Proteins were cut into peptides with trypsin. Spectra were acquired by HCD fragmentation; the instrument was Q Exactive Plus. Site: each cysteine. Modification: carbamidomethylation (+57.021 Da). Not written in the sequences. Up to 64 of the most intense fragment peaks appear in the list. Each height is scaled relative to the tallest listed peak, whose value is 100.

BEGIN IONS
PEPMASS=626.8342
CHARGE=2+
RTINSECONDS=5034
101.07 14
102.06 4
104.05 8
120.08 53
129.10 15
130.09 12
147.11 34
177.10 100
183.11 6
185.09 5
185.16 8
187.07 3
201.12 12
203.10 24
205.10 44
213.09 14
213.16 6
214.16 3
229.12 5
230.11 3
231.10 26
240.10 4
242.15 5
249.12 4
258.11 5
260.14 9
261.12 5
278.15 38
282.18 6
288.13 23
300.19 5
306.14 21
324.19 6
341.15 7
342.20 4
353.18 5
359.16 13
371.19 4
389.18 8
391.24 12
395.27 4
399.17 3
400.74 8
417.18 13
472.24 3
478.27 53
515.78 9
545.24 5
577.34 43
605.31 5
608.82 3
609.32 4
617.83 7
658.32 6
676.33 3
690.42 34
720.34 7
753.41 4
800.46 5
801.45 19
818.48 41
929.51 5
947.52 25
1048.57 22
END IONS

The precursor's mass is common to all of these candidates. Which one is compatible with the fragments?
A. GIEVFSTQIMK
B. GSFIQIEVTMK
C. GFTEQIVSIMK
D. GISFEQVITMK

C; GFTEQIVSIMK.

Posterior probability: 99%
Fragment ions: y1 = 147.11; y2 = 278.15; y3 = 391.24; y4 = 478.27; y5 = 577.34; y6 = 690.42; y7 = 818.48; y8 = 947.52; y9 = 1048.57; b2 = 205.10; b3 = 306.14; b6 = 676.33; y1-H2O = 129.10; y1-NH3 = 130.09; y2-H2O = 260.14; y7-H2O = 800.46; y7-NH3 = 801.45; y7-H2O 2+ = 400.74; y8-H2O = 929.51; y9-H2O 2+ = 515.78; b3-H2O = 288.13; b4-H2O = 417.18; b5-H2O = 545.24; b6-H2O = 658.32; a2 = 177.10; p-H2O 2+ = 617.83; SI-H2O internal = 183.11; IV-CO internal = 185.16; SI internal = 201.12; TE-CO internal = 203.10; TE-H2O internal = 213.09; IV internal = 213.16; QI-CO internal = 214.16; EQ-CO internal = 230.11; TE internal = 231.10; EQ-H2O internal = 240.10; QI internal = 242.15; FT internal = 249.12; EQ internal = 258.11; IVS-H2O internal = 282.18; IVS internal = 300.19; TEQ-H2O internal = 341.15; EQI-H2O internal = 353.18; TEQ internal = 359.16; EQI internal = 371.19; TEQI internal = 472.24; imm. Q = 101.07; imm. E = 102.06; imm. M = 104.05; imm. F = 120.08